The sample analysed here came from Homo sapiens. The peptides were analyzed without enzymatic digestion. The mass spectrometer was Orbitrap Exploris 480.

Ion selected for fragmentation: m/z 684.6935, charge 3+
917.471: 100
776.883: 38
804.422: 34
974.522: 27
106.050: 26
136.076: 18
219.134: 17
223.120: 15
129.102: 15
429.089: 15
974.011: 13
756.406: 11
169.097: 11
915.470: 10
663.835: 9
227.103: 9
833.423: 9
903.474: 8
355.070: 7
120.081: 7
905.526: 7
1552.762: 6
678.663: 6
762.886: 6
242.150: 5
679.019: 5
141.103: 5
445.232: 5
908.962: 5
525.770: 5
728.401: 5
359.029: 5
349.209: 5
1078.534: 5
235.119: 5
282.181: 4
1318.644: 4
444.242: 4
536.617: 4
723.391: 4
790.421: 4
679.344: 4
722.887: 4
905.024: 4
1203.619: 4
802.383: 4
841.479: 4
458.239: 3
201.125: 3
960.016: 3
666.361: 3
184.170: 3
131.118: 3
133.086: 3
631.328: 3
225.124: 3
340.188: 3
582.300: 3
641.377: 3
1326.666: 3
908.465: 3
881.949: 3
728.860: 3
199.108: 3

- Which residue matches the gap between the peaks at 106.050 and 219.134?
  The separation is 113.084, consistent with leucine or isoleucine (L/I) at residue mass 113.084.

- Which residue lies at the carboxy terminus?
  S = serine.

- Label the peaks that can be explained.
  y1 +S = 106.050, y2 +L = 219.134, y4 +PE = 445.232, b2 +AP = 169.097, b3 +I = 282.181, b8 = 802.383, b9 +L = 915.470, b9(2+) = 458.239, b10 +Y = 1078.534, b13(2+) +PRL = 722.887, b14(2+) +Y = 804.422, b16(2+) +PE = 917.471, b17(2+) +L = 974.011, y2-18 = 201.125, b16-18(2+) = 908.465, b16-17(2+) = 908.962, a2 = 141.103, precursor-17(3+) = 679.019, int PE-28 = 199.108, int PE = 227.103, int PH = 235.119, int PEL = 340.188, int PRLYPE = 756.406, Imm-Y = 136.076, b13(2+) M+1 = 723.391

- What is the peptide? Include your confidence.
  APIPHDGNLYPRLYPELS
Probability: 99%

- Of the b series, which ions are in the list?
  b2, b3, b8, b9, b10, b13, b14, b16 and b17.

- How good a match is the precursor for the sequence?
  The mass error is +5.4 ppm, as the calculated m/z is 684.6898.